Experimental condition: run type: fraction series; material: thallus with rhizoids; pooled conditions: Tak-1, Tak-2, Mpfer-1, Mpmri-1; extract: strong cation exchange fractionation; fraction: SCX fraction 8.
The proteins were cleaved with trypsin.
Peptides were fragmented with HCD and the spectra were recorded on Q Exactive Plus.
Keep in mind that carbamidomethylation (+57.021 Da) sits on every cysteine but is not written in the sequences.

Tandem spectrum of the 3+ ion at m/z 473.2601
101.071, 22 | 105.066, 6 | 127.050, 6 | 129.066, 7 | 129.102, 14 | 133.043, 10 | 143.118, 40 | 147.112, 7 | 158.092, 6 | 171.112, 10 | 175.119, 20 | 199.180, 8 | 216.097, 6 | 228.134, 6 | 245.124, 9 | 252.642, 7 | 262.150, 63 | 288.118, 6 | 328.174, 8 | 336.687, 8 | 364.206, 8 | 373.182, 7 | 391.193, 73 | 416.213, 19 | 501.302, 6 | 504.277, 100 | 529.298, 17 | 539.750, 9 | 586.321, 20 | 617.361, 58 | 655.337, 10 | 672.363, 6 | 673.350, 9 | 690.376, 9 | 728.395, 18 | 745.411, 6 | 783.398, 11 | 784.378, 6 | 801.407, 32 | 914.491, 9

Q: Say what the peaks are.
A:
504.277,y_4
391.193,y_3
262.150,y_2
617.361,y_5
143.118,int. LG-CO
801.407,b_8
101.071,immonium Q
175.119,y_1
586.321,b_6
416.213,b_4
728.395,y_6-NH3
529.298,b_5
783.398,b_8-H2O
171.112,int. LG
655.337,b_7-H2O
673.350,b_7
914.491,b_9
245.124,y_2-NH3
328.174,b_7-H2O^2
364.206,y_6-H2O^2
252.642,y_4^2
373.182,y_3-H2O
288.118,int. TDA
216.097,int. SQ
784.378,b_8-NH3
501.302,a_5
158.092,y_1-NH3

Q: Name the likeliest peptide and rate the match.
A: KTDALGSQLLESR (confidence 99%)

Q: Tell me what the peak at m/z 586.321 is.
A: At m/z 586.321: b_6, corresponding to the first 6 residues (KTDALG), charge 1+.

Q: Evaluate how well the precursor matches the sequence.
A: Theory gives m/z 473.2597; the error is then +0.9 ppm.